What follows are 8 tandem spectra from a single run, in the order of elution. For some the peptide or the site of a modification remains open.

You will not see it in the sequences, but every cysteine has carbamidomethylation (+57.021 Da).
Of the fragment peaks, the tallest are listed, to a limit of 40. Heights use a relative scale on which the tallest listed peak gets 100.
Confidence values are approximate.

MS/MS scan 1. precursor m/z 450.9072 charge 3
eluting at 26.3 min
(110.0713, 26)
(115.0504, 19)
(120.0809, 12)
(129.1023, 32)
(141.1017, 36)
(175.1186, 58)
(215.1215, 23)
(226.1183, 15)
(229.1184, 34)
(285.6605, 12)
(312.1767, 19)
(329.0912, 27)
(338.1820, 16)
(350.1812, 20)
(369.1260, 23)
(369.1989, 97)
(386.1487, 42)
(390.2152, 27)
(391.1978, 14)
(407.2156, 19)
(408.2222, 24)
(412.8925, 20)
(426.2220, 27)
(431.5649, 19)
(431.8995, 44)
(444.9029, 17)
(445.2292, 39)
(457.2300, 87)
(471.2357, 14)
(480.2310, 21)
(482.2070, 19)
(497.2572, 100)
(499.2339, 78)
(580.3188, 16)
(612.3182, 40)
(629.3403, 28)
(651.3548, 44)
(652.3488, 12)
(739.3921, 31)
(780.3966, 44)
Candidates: {"RYHLEAK(+114.04)YR via the M+1 peak": 0.99}
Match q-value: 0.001
Protein match: Arf-GAP with Rho-GAP domain, ANK repeat and PH domain-containing protein 1 (Arap1, Q4LDD4)
Precursor neutral mass: 1349.700 Da (M+1 peak)
Peak identities:
immonium H: 110.0713
y1: 175.1186
b3²⁺: 229.1184
b4²⁺: 285.6605
y2: 338.1820
b5²⁺: 350.1812
b3: 457.2300
y3: 580.3188
y4: 651.3548
y5: 780.3966

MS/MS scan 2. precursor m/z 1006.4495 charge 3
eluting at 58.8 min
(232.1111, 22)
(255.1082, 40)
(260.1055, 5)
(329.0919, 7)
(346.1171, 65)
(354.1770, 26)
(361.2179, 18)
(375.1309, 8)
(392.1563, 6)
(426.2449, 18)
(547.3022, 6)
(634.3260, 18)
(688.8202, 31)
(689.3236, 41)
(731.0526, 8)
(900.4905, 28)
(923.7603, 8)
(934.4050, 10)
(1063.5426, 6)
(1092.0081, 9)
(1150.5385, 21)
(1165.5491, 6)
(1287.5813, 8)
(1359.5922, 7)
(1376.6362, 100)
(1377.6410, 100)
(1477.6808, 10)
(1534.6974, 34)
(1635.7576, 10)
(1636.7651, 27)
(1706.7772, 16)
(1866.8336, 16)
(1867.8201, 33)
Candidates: {"NACVDQFTTLCATGTPENCK(+114.04)SWSVR via the M+1 peak": 0.90}
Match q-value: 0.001
Protein match: Xanthine dehydrogenase/oxidase (Xdh, Q00519)
Precursor neutral mass: 3016.327 Da (M+1 peak)
Peak identities:
int. CV-CO: 232.1111
int. CV: 260.1055
b3-NH3: 329.0919
b3: 346.1171
y3: 361.2179
int. CVD: 375.1309
y4: 547.3022
y5: 634.3260
y10²⁺: 688.8202
y10²⁺ M+1: 689.3236
b10: 1150.5385
y10-NH3: 1359.5922
y10: 1376.6362
y10 M+1: 1377.6410
y11: 1477.6808
y12: 1534.6974
y13: 1635.7576
y13 M+1: 1636.7651
y14: 1706.7772
b17: 1866.8336

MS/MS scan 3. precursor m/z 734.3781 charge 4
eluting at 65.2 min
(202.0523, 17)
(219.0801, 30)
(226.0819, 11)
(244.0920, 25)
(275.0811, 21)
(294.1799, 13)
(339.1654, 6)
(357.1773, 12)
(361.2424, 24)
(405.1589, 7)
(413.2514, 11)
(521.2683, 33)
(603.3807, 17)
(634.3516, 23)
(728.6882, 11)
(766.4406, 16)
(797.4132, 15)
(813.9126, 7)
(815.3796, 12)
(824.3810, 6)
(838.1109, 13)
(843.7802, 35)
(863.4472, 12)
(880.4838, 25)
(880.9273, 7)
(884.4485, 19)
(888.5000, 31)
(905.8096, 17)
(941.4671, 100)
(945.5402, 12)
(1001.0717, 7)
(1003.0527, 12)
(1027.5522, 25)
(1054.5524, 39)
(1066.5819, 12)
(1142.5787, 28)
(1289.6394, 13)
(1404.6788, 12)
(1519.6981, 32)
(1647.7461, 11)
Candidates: {"AM(+15.99)WPDGQQDITEVTK(+114.04)RPLTAGTLFK via the M+1 peak": 0.55}
Precursor neutral mass: 2933.483 Da (M+1 peak)
Peak identities:
b2: 219.0801
y2: 294.1799
b3: 405.1589
y22³⁺: 843.7802
y15²⁺: 888.5000
y23³⁺: 905.8096
y18²⁺: 1066.5819

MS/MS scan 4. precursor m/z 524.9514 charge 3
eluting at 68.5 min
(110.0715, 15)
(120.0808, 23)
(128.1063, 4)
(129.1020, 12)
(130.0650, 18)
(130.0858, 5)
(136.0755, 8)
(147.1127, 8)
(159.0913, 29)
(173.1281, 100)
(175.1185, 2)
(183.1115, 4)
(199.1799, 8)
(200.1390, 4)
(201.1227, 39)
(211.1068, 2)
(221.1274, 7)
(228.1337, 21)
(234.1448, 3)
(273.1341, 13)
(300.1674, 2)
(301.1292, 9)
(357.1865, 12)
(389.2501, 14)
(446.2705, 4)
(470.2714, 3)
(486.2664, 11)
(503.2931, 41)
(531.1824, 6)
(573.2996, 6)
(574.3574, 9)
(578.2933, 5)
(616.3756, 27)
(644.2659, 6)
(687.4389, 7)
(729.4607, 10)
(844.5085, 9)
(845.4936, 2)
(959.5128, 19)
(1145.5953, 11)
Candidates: {"SLINWDDLINK(+114.04)K": 0.99}
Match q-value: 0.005
Protein match: Serine/threonine-protein kinase Sgk1 (Sgk1, Q9WVC6)
Precursor neutral mass: 1571.832 Da
Peak identities:
y1-H2O: 129.1020
y1-NH3: 130.0858
y1: 147.1127
immonium W: 159.0913
a2: 173.1281
b2-H2O: 183.1115
int. IN-CO: 200.1390
b2: 201.1227
int. IN: 228.1337
int. NW-CO: 273.1341
int. NW: 301.1292
int. NK(+114.04): 357.1865
y2: 389.2501
int. INK(+114.04): 470.2714
y3-NH3: 486.2664
y3: 503.2931
int. NWDD: 531.1824
y8²⁺: 573.2996
y4: 616.3756
y5: 729.4607
y7: 959.5128
y8: 1145.5953

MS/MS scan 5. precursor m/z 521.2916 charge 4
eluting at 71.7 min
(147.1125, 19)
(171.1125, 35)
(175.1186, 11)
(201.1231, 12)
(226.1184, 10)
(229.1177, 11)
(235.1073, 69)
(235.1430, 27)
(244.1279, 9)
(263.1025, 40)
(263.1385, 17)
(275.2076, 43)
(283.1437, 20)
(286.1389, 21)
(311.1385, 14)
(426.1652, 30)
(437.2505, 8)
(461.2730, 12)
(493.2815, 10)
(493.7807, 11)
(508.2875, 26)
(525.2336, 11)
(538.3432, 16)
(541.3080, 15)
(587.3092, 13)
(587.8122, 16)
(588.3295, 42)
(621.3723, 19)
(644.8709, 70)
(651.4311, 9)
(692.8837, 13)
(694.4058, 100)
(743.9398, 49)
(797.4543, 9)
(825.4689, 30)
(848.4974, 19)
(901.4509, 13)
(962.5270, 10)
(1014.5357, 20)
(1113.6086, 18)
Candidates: {"GLDFYVVLGRPGFSIADKK": 0.99}
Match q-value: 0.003
Protein match: Large ribosomal subunit protein uL5 (Rpl11, Q9CXW4)
Precursor neutral mass: 2081.137 Da
Peak identities:
y1: 147.1125
b2: 171.1125
int. SI: 201.1231
int. LD: 229.1177
int. FS: 235.1073
int. YV-CO: 235.1430
int. DK: 244.1279
int. DF: 263.1025
int. YV: 263.1385
y2: 275.2076
int. FY-CO: 283.1437
b3: 286.1389
int. FY: 311.1385
int. DFY: 426.1652
y4: 461.2730
int. DFYV: 525.2336
y11²⁺: 588.3295
y12²⁺: 644.8709
y13²⁺: 694.4058
y14²⁺: 743.9398
y15²⁺: 825.4689
y9: 962.5270

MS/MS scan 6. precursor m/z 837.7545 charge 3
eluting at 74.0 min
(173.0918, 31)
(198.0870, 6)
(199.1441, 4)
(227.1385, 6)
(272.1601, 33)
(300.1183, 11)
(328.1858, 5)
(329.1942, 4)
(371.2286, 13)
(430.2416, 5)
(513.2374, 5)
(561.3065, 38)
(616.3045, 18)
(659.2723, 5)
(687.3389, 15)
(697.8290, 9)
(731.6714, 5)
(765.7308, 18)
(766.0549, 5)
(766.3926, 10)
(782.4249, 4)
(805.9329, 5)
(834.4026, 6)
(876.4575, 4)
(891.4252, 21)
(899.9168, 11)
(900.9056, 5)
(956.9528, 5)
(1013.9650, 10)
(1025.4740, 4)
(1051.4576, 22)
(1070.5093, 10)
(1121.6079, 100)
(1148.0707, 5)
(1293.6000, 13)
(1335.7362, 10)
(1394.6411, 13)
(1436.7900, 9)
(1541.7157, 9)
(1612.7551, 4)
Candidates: {"TAVVIDLGEAFTK(+114.04)CGFAGETGPR via the M+1 peak": 0.99}
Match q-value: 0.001
Protein match: Actin-related protein 10 (Actr10, Q9QZB7)
Precursor neutral mass: 2510.242 Da (M+1 peak)
Peak identities:
b2: 173.0918
int. VV: 199.1441
b3: 272.1601
int. VID: 328.1858
y3: 329.1942
b4: 371.2286
y4: 430.2416
y6: 616.3045
y7: 687.3389
y12²⁺: 697.8290
y8: 834.4026
y9: 891.4252
y16²⁺: 899.9168
y18²⁺: 1013.9650
y10: 1051.4576
y19²⁺: 1070.5093
y11: 1293.6000
y12: 1394.6411
y13: 1541.7157
y14: 1612.7551

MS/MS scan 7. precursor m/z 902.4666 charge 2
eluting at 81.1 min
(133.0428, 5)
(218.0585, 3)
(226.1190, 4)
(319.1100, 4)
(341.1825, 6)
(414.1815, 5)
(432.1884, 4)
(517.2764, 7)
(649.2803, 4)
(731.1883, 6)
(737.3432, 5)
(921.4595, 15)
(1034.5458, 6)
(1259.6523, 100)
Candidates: {"LGCTLPQLAIAW(+31.99)CLR": 0.35}
Precursor neutral mass: 1802.919 Da
Peak identities:
immonium C(cam): 133.0428
int. GC: 218.0585
int. PQ: 226.1190
b4-H2O: 414.1815
b4: 432.1884
y4-NH3: 649.2803
y5: 737.3432
y7: 921.4595
y8: 1034.5458
y10: 1259.6523

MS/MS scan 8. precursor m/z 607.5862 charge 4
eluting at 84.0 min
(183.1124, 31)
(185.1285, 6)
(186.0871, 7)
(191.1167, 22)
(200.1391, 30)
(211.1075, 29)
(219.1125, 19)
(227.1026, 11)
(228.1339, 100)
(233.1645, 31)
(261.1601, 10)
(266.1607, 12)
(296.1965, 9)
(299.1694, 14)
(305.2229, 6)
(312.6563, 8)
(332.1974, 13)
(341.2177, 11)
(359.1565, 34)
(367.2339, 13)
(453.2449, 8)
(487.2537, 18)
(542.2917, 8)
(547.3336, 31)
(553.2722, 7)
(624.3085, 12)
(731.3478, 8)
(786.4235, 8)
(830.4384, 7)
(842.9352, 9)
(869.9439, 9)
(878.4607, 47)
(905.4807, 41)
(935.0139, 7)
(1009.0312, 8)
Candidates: {"LNLAFIANLFNKYPALHKPEN": 0.90}
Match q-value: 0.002
Protein match: Plastin-2 (Lcp1, Q61233)
Precursor neutral mass: 2426.316 Da
Peak identities:
int. LA: 185.1285
int. AN: 186.0871
int. AF-CO: 191.1167
a2: 200.1391
b2-NH3: 211.1075
int. AF: 219.1125
int. PE: 227.1026
b2: 228.1339
int. FI-CO: 233.1645
int. FI: 261.1601
int. HK: 266.1607
int. NLA: 299.1694
y5²⁺: 312.6563
int. LAF: 332.1974
b3: 341.2177
y3: 359.1565
y8²⁺: 453.2449
y4: 487.2537
b5-NH3: 542.2917
int. PALHK: 547.3336
int. FNKY: 553.2722
y5: 624.3085
y14²⁺: 842.9352
y15-NH3²⁺: 869.9439
y15²⁺: 878.4607
y8: 905.4807
y16²⁺: 935.0139

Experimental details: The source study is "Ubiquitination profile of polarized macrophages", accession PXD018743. In terms of species, the sample is from Mus musculus. Sample conditions: material: macrophages; treatment: lipopolysaccharide; extract: K-ε-GG ubiquitin remnant peptide enrichment. Protein cleavage by trypsin. Acquisition details: instrument Q Exactive, fragmentation HCD.